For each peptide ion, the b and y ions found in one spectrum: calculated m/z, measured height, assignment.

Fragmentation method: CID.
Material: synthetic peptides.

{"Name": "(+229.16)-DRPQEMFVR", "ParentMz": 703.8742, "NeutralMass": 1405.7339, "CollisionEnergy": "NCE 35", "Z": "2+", "ions": [[274.187, 1, "y2"], [345.197, 17, "b1"], [363.708, 1, "b4++"], [421.256, 2, "y3"], [428.230, 4, "b5++"], [493.750, 4, "b6++"], [501.298, 12, "b2"], [531.779, 100, "y8++"], [552.296, 35, "y4"], [567.284, 20, "b7++"], [616.818, 19, "b8++"], [681.339, 6, "y5"], [726.410, 4, "b4"], [809.397, 2, "y6"], [855.452, 24, "b5"], [906.450, 43, "y7"], [986.493, 4, "b6"], [1062.551, 8, "y8"], [1133.561, 7, "b7"], [1232.630, 21, "b8"]]}

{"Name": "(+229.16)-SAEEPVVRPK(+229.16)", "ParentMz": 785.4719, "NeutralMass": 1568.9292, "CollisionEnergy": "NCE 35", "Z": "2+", "ions": [[317.202, 11, "b1"], [376.276, 4, "y1"], [388.239, 12, "b2"], [462.813, 26, "y6++"], [473.328, 37, "y2"], [517.282, 46, "b3"], [527.335, 13, "y7++"], [549.311, 10, "b8++"], [597.838, 2, "b9++"], [627.374, 4, "y9++"], [629.430, 11, "y3"], [646.325, 75, "b4"], [728.498, 10, "y4"], [743.377, 4, "b5"], [827.566, 3, "y5"], [842.446, 14, "b6"], [924.619, 100, "y6"], [941.514, 12, "b7"], [1053.662, 33, "y7"], [1097.615, 16, "b8"], [1182.704, 14, "y8"], [1253.741, 15, "y9"]]}

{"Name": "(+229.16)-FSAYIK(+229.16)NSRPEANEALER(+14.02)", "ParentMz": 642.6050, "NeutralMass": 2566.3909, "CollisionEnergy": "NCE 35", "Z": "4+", "ions": [[189.135, 7, "y1"], [318.177, 2, "y2"], [377.239, 6, "b1"], [429.221, 1, "y11+++"], [431.261, 4, "y3"], [464.271, 5, "b2"], [473.235, 1, "y8++"], [502.298, 21, "y4"], [509.301, 42, "b9+++"], [521.762, 8, "y9++"], [535.308, 12, "b3"], [541.652, 2, "b10+++"], [584.860, 75, "b6++"], [586.322, 5, "y13+++"], [599.812, 4, "y10++"], [608.345, 5, "b12+++"], [624.016, 9, "y14+++"], [631.341, 7, "y5"], [641.882, 1, "b7++"], [643.328, 2, "y11++"], [646.360, 10, "b13+++"], [678.371, 7, "y15+++"], [685.398, 4, "b8++"], [689.374, 90, "b14+++"], [698.371, 23, "b4"], [700.350, 8, "y12++"], [702.050, 10, "y16+++"], [713.053, 100, "b15+++"], [745.384, 17, "y6"], [750.748, 69, "b16+++"], [763.448, 5, "b9++"], [811.455, 7, "b5"], [816.421, 22, "y7"], [876.496, 3, "b11++"], [878.979, 4, "y13++"], [912.014, 2, "b12++"], [935.521, 3, "y14++"], [945.464, 3, "y8"], [969.036, 2, "b13++"], [1017.052, 2, "y15++"], [1033.557, 11, "b14++"], [1042.516, 33, "y9"], [1052.571, 1, "y16++"], [1069.076, 21, "b15++"], [1096.087, 4, "y17++"], [1125.618, 6, "b16++"]]}

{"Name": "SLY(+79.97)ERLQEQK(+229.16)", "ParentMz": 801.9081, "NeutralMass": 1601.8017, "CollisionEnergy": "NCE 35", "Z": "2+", "ions": [[376.276, 15, "y1"], [444.153, 2, "b3"], [504.334, 12, "y2"], [515.814, 17, "y6++"], [573.196, 2, "b4"], [580.335, 4, "y7++"], [614.274, 2, "b9++"], [633.377, 10, "y3"], [701.850, 9, "y8++"], [729.297, 13, "b5"], [758.392, 13, "y9++"], [761.435, 100, "y4"], [842.381, 4, "b6"], [874.520, 12, "y5"], [970.439, 6, "b7"], [1030.621, 3, "y6"], [1099.482, 17, "b8"], [1227.541, 10, "b9"], [1402.693, 1, "y8"]]}

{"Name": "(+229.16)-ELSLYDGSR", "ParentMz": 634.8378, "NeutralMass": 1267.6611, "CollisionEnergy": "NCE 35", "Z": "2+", "ions": [[319.172, 59, "y3"], [359.213, 11, "b1"], [399.193, 1, "y7++"], [434.199, 3, "y4"], [472.297, 7, "b2"], [559.329, 8, "b3"], [597.263, 2, "y5"], [672.413, 14, "b4"], [710.347, 3, "y6"], [797.379, 8, "y7"], [835.476, 12, "b5"], [910.463, 12, "y8"], [950.503, 100, "b6"], [1007.525, 5, "b7"], [1094.557, 5, "b8"]]}

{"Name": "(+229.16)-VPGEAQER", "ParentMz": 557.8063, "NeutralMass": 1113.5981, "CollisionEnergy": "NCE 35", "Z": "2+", "ions": [[175.119, 4, "y1"], [329.239, 45, "b1"], [393.691, 2, "y7++"], [483.313, 2, "b3"], [503.257, 19, "y4"], [612.355, 18, "b4"], [632.300, 1, "y5"], [683.393, 5, "b5"], [689.321, 2, "y6"], [786.374, 100, "y7"], [811.451, 5, "b6"], [940.494, 9, "b7"]]}

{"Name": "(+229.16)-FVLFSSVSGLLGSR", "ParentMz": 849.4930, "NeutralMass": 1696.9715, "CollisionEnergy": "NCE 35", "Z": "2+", "ions": [[319.172, 4, "y3"], [345.201, 2, "y7++"], [377.239, 64, "b1"], [432.257, 6, "y4"], [438.251, 4, "y9++"], [476.307, 81, "b2"], [545.341, 6, "y5"], [555.301, 9, "y11++"], [589.391, 74, "b3"], [602.362, 15, "y6"], [661.377, 4, "y13++"], [689.394, 30, "y7"], [736.460, 60, "b4"], [788.462, 19, "y8"], [823.492, 30, "b5"], [875.495, 30, "y9"], [910.524, 15, "b6"], [962.527, 74, "y10"], [1009.592, 15, "b7"], [1096.624, 13, "b8"], [1109.595, 100, "y11"], [1153.646, 13, "b9"], [1222.679, 77, "y12"], [1266.729, 15, "b10"], [1321.747, 53, "y13"], [1379.814, 11, "b11"], [1523.867, 9, "b13"]]}

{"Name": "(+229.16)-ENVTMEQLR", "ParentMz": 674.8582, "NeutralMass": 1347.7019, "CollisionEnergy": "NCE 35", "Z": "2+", "ions": [[288.203, 5, "y2"], [338.676, 3, "y5++"], [359.213, 42, "b1"], [389.200, 5, "y6++"], [416.262, 71, "y3"], [473.256, 41, "b2"], [545.304, 19, "y4"], [572.324, 68, "b3"], [777.392, 49, "y6"], [804.412, 58, "b5"], [876.461, 25, "y7"], [933.455, 100, "b6"], [990.504, 63, "y8"], [1061.513, 63, "b7"], [1174.598, 33, "b8"]]}

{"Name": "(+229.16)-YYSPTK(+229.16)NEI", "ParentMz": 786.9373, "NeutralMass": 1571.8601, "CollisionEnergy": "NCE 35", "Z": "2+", "ions": [[393.234, 27, "b1"], [556.297, 26, "b2"], [599.847, 16, "b6++"], [643.329, 35, "b3"], [656.869, 28, "b7++"], [721.390, 100, "b8++"], [732.445, 6, "y4"], [740.382, 3, "b4"], [833.493, 3, "y5"], [841.429, 3, "b5"], [930.546, 46, "y6"], [1017.578, 34, "y7"], [1180.641, 38, "y8"], [1198.687, 2, "b6"]]}

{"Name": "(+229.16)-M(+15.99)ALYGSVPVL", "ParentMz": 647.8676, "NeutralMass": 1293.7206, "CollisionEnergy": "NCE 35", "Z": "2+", "ions": [[328.223, 51, "y3"], [427.292, 2, "y4"], [561.327, 2, "b3"], [571.345, 1, "y6"], [724.390, 2, "b4"], [734.408, 1, "y7"], [868.444, 3, "b6"], [967.512, 100, "b7"]]}

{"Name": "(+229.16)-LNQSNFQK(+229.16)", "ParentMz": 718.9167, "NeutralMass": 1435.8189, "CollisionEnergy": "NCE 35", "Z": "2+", "ions": [[343.254, 62, "b1"], [376.276, 58, "y1"], [383.226, 1, "y4++"], [457.297, 31, "b2"], [504.334, 29, "y2"], [547.793, 19, "y7++"], [585.356, 27, "b3"], [651.403, 33, "y3"], [672.388, 25, "b4"], [765.446, 23, "y4"], [786.431, 40, "b5"], [852.478, 56, "y5"], [933.499, 24, "b6"], [980.536, 21, "y6"], [1061.558, 41, "b7"], [1094.579, 100, "y7"]]}

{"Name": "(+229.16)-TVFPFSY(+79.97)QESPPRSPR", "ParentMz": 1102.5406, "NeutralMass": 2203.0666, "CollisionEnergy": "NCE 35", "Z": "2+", "ions": [[430.286, 3, "b2"], [577.355, 4, "b3"], [692.306, 2, "y11++"], [709.410, 6, "y6"], [796.442, 5, "y7"], [821.476, 2, "b5"], [887.901, 2, "y14++"], [908.508, 1, "b6"], [937.435, 1, "y15++"], [966.958, 1, "b14++"], [1015.485, 2, "b15++"], [1053.544, 100, "y9"], [1408.639, 3, "b9"], [1495.671, 2, "b10"], [1530.674, 2, "y12"], [1627.726, 5, "y13"], [1774.795, 3, "y14"], [1845.877, 2, "b13"]]}